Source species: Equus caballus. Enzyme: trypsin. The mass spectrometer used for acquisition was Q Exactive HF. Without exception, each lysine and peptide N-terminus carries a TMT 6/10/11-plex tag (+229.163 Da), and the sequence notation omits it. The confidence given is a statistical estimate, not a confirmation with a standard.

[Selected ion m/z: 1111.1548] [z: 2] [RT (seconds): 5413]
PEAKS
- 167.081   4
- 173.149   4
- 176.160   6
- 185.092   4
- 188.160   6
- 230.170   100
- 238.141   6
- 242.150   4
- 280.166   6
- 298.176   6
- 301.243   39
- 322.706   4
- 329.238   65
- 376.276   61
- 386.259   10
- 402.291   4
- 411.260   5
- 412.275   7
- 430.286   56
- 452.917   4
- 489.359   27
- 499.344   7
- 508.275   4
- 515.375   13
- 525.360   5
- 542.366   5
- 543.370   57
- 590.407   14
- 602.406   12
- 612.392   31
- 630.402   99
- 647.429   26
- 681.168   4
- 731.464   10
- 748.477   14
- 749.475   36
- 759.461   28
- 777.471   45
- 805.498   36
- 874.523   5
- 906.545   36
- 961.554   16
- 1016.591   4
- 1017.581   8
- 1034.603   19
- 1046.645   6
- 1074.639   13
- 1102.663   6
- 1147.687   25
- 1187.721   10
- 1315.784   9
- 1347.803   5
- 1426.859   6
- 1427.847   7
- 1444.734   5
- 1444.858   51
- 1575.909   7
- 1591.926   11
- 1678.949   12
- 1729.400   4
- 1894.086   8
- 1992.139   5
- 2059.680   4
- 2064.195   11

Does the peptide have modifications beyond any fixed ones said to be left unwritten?
The answer is no.

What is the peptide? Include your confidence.
VTLSFPSILQTGTGTLK - firm

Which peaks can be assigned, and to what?
167.081: internal-PS-H2O, 185.092: internal-PS, 230.170: intact tag, 242.150: internal-LQ, 280.166: internal-PSI-H2O, 298.176: internal-PSI, 301.243: a1, 329.238: b1, 376.276: y1, 402.291: a2, 411.260: internal-PSIL, 412.275: b2-H2O, 430.286: b2, 489.359: y2, 515.375: a3, 525.360: b3-H2O, 543.370: b3, 590.407: y3, 602.406: a4, 612.392: b4-H2O, 630.402: b4, 647.429: y4, 748.477: y5, 749.475: a5, 759.461: b5-H2O, 777.471: b5, 805.498: y6, 874.523: b6, 906.545: y7, 961.554: b7, 1016.591: y8-H2O, 1017.581: y8-NH3, 1034.603: y8, 1046.645: a8, 1074.639: b8, 1147.687: y9, 1187.721: b9, 1315.784: b10, 1347.803: y11, 1426.859: y12-H2O, 1427.847: y12-H2O M+1, 1444.858: y12, 1591.926: y13, 1678.949: y14

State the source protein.
Aminopeptidase (NPEPPS, A0A5F5PJE0), residues 171 to 187.

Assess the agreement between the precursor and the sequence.
Compared with the calculated m/z (1111.1640), the error amounts to -8.3 ppm.

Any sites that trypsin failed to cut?
No.